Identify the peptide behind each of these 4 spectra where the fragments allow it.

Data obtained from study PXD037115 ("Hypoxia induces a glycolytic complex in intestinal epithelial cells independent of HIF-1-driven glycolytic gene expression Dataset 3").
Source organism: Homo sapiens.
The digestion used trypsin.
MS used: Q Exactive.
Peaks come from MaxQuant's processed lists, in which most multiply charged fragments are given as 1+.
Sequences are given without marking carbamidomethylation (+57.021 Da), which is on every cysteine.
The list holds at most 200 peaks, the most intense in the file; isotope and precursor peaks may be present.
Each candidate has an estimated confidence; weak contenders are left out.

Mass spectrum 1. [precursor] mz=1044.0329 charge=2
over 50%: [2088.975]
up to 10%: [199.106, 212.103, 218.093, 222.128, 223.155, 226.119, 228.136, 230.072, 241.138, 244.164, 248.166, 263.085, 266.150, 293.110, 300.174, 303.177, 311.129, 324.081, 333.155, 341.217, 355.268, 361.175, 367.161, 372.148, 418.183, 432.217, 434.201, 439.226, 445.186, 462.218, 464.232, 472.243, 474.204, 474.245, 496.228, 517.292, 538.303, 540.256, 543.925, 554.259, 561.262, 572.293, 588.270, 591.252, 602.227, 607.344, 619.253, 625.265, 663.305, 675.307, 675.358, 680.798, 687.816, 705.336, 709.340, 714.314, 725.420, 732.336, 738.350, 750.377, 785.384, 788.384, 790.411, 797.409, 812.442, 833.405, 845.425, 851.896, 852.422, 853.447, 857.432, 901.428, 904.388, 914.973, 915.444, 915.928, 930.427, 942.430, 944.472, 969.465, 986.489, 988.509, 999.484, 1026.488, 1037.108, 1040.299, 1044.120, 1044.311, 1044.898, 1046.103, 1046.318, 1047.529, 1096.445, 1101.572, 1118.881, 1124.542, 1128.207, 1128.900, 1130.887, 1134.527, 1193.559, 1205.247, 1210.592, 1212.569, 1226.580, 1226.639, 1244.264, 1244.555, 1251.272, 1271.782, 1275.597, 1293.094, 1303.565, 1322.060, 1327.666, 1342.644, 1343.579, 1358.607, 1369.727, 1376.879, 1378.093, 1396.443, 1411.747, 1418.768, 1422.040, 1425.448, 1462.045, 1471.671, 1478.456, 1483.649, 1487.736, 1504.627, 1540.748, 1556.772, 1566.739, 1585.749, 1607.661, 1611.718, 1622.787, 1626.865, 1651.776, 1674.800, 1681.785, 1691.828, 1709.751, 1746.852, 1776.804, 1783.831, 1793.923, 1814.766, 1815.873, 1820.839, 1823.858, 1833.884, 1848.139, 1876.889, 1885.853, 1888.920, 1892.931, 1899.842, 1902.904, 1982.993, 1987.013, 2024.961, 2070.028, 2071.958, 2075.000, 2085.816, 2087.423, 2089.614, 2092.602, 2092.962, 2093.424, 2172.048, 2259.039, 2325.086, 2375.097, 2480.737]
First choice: NAFYEILHLPNLTEEQR
Match confidence: very low
Interpreted peaks:
303.177	y2
333.155	b3
432.217	y3
496.228	b4
561.262	y4
625.265	b5
675.358	y11(2+)
738.350	b6
833.405	b7-18
969.465	y8-17
986.489	y8
1101.572	b9

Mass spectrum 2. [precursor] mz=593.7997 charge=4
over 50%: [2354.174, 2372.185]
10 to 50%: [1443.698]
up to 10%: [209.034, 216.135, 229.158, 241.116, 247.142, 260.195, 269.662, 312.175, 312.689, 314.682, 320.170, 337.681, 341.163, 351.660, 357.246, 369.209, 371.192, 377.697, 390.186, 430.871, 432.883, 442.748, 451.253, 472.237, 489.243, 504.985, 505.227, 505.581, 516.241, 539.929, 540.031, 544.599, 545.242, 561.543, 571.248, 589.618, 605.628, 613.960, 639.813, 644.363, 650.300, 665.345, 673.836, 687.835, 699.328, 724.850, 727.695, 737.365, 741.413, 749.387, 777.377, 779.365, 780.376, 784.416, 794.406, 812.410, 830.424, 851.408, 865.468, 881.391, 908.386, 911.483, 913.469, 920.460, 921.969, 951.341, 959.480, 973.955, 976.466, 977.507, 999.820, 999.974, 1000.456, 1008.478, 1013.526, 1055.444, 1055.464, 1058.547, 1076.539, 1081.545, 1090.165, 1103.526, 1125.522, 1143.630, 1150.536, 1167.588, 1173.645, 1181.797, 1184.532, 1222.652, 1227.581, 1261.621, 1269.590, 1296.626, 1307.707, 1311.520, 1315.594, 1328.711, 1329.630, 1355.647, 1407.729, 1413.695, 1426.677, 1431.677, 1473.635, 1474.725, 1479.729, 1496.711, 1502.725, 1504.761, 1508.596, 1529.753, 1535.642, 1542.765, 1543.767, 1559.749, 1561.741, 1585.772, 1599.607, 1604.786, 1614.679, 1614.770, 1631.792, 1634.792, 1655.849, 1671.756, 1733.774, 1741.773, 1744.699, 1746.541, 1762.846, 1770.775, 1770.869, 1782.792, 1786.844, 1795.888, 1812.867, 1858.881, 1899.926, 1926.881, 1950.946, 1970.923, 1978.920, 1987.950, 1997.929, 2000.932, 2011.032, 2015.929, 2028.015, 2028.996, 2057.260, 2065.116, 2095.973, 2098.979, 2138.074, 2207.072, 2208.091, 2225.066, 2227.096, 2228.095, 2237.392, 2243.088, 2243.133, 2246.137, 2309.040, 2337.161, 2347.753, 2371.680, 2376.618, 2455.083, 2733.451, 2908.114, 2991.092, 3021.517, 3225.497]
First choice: none found

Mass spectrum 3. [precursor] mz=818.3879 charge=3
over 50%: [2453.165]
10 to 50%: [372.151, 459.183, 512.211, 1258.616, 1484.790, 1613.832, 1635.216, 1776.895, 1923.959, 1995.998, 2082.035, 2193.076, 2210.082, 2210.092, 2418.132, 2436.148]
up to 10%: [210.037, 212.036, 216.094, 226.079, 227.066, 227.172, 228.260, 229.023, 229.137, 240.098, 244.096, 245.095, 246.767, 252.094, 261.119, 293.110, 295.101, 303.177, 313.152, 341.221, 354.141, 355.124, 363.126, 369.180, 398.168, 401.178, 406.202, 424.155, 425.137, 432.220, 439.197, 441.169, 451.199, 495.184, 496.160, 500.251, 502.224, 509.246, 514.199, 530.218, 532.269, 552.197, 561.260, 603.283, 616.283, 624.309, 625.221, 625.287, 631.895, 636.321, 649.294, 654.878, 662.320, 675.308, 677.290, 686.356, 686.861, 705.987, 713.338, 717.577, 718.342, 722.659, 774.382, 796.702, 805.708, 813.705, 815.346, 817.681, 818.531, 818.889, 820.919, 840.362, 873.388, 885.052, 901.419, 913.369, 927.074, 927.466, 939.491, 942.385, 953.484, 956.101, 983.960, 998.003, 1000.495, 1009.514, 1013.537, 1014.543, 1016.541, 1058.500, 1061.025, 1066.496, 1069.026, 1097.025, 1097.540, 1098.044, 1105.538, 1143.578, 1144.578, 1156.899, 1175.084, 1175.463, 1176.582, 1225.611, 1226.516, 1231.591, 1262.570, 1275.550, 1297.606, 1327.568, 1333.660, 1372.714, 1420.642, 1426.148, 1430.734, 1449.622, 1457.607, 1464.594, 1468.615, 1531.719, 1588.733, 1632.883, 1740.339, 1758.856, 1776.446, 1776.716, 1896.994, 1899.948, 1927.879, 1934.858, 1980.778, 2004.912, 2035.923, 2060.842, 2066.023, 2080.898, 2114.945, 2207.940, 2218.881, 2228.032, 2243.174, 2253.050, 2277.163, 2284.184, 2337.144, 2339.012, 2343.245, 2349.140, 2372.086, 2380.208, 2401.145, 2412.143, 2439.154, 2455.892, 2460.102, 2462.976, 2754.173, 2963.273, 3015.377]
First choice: DQQSAFYE[+14.0157]ILNMPNLNEEQR
Match confidence: moderate
Interpreted peaks:
226.079	b2-18
227.066	b2-17
244.096	b2
303.177	y2
341.221	ILN internal
354.141	b3-18
355.124	b3-17
372.151	b3
432.220	y3
441.169	b4-18
459.183	b4
500.251	y8(2+)
502.224	a5
512.211	b5-18
530.218	b5
561.260	y4
649.294	a6
675.308	y5
677.290	b6
840.362	b7
953.484	y15-18(2+)
998.003	y16(2+)
1097.025	y18-17(2+)
1105.538	y18(2+)
1613.832	y13
1758.856	y14-18
1776.895	y14
1923.959	y15
2004.912	b17-17
2082.035	y17
2193.076	y18-17
2210.082	y18
2453.165	precursor

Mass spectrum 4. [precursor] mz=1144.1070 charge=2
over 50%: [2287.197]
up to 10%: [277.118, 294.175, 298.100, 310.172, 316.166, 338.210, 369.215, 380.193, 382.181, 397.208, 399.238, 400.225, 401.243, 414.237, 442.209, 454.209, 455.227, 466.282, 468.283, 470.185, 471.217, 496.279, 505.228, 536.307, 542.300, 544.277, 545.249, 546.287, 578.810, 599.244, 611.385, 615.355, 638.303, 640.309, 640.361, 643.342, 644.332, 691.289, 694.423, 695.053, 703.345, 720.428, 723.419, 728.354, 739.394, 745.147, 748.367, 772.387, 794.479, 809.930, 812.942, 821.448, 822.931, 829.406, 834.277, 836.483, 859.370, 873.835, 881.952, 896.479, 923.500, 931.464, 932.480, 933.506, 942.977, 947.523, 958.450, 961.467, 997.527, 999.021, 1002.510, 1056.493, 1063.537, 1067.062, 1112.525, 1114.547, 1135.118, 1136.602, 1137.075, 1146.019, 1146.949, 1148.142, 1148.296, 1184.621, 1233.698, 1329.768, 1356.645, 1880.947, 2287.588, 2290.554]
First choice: PAVEVFEGEPGNKVNLAELFK
Match confidence: high
Modifications: none; Calculated monoisotopic mass: 2286.1896 Da
Interpreted peaks:
369.215	a4
397.208	b4
468.283	a5
496.279	b5
536.307	y4
643.342	b6
720.428	y6
772.387	b7
822.931	y15(2+)
829.406	b8
958.450	b9
1112.525	b11
1880.947	b18
2287.197	precursor